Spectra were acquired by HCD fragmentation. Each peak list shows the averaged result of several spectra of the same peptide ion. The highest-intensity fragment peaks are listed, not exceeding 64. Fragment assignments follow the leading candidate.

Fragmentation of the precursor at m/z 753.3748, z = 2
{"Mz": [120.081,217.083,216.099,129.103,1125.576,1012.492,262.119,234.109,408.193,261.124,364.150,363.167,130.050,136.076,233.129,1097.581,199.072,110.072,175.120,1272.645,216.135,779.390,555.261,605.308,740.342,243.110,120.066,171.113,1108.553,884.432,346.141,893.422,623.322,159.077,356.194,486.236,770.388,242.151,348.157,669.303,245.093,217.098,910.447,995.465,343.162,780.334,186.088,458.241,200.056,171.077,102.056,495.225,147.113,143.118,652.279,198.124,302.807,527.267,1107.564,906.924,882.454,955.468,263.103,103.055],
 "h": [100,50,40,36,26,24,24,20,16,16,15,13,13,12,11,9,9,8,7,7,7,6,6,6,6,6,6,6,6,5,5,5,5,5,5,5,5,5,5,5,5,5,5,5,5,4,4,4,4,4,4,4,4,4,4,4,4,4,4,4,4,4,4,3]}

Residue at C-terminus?
Residue: threonine (T).

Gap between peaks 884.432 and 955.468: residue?
The residue mass of alanine (A) is 71.037, which matches the gap of 71.036.

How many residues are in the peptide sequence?
Its length is 13 residues.

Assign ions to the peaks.
  120.066 y1+ +T
  234.109 y2+ +N
  216.135 b2+ +KS
  623.322 b5+ +PYF
  770.388 b6+ +F
  884.432 b7+ +N
  955.468 b8+ +A
  1012.492 b9+ +G
  1125.576 b10+ +L
  1272.645 b11+ +F
  102.056 y1-H2O+
  216.099 y2-H2O+
  217.083 y2-NH3+
  363.167 y3-H2O+
  364.150 y3-NH3+
  198.124 b2-H2O+
  458.241 b4-H2O+
  605.308 b5-H2O+
  995.465 b9-NH3+
  1107.564 b10-H2O+
  1108.553 b10-NH3+
  1097.581 a10+
  143.118 int(GL-CO)
  171.113 int(GL)
  186.088 int(NA)
  233.129 int(PY-CO)
  242.151 int(AGL)
  243.110 int(NAG)
  261.124 int(PY)
  262.119 int(FN)
  348.157 int(SPY)
  356.194 int(NAGL)
  408.193 int(PYF)
  495.225 int(SPYF)
  555.261 int(PYFF)
  669.303 int(PYFFN)
  740.342 int(PYFFNA)
  120.081 Imm-F
  136.076 Imm-Y
  217.098 y2-H2O+ iso1

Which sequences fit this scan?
{"KSPYFFNAGLFNT": "high"}

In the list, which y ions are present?
y1 and y2.